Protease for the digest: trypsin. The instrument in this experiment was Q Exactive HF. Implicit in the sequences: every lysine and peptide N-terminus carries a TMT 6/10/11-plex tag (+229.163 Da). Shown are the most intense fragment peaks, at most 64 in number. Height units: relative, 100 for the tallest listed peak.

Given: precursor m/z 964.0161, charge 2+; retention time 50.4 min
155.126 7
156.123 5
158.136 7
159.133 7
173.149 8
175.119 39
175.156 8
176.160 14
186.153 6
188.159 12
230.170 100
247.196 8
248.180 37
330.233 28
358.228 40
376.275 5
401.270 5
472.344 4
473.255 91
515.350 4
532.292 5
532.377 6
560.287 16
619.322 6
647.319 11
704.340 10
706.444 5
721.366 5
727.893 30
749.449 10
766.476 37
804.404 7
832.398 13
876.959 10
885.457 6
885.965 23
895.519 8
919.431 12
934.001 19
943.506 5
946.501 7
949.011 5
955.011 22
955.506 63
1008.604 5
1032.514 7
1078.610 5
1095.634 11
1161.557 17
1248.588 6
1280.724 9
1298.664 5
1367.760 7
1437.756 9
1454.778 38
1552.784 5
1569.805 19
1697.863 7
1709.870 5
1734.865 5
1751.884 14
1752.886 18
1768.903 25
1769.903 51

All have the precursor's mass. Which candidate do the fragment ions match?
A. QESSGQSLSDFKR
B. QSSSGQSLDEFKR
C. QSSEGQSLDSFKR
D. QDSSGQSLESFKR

(D)
b and y ions with a match: 7 for A, 10 for B, 10 for C and 21 for D.

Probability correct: 99%
Fragment assignments: {"y1": 175.119, "y2": 532.377, "y4": 766.476, "y5": 895.519, "y6": 1008.604, "y7": 1095.634, "y9": 1280.724, "y11": 1454.778, "y11^2+": 727.893, "y12": 1569.805, "b1": 358.228, "b2": 473.255, "b3": 560.287, "b4": 647.319, "b5": 704.340, "b6": 832.398, "b7": 919.431, "b8": 1032.514, "b9": 1161.557, "b10": 1248.588, "b12^2+": 876.959, "y2-NH3": 515.350, "y4-NH3": 749.449, "y7-NH3": 1078.610, "y11-NH3": 1437.756, "y12-NH3": 1552.784, "a1": 330.233, "a3": 532.292, "a4": 619.322, "a6": 804.404, "parent-H2O^2+": 955.011, "parent-NH3^2+": 955.506, "tag ion": 230.170}